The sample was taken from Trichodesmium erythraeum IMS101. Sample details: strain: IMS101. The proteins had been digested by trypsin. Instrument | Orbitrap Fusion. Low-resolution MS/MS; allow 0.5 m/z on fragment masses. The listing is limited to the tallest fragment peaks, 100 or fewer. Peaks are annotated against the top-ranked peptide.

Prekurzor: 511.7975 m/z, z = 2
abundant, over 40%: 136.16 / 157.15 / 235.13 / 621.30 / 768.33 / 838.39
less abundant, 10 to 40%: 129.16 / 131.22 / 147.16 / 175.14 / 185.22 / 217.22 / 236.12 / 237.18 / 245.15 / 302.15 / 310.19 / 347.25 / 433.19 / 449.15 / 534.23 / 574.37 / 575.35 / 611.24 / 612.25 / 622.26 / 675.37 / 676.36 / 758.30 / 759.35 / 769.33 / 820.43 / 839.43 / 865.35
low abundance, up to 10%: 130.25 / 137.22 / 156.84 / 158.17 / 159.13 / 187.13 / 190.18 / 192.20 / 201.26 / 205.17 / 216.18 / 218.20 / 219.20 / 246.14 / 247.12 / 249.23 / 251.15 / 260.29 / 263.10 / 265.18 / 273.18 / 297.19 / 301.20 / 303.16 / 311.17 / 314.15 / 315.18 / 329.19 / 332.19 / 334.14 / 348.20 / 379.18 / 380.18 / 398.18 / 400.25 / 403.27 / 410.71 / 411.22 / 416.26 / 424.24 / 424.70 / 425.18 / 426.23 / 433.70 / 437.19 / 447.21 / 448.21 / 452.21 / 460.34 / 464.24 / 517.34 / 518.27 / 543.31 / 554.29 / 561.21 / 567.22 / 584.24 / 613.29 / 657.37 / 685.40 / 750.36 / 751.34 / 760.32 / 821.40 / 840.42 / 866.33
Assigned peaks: 129.16 -> y1-H2O, 136.16 -> immonium Y, 147.16 -> y1, 157.15 -> a2, 185.22 -> b2, 260.29 -> y2, 347.25 -> y3, 449.15 -> b4, 460.34 -> y4, 517.34 -> y5, 518.27 -> y5+i, 574.37 -> y6, 575.35 -> y6+i, 657.37 -> y7-H2O, 675.37 -> y7, 820.43 -> y8-H2O, 838.39 -> y8, 839.43 -> y8+i
Proposed peptide: ALYTGGISLK [99%]
Molecular formula: C47H79N11O14; Intensity explained: 29%; Cleavages seen: 8 of 9; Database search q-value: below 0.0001; From protein: 1-(5-phosphoribosyl)-5-[(5-phosphoribosylamino)methylideneamino] imidazole-4-carboxamide isomerase (hisA, Q10Y87); Location: 224-233; Precursor neutral mass: 1021.580 Da; Order not shown by the fragments: A1-L2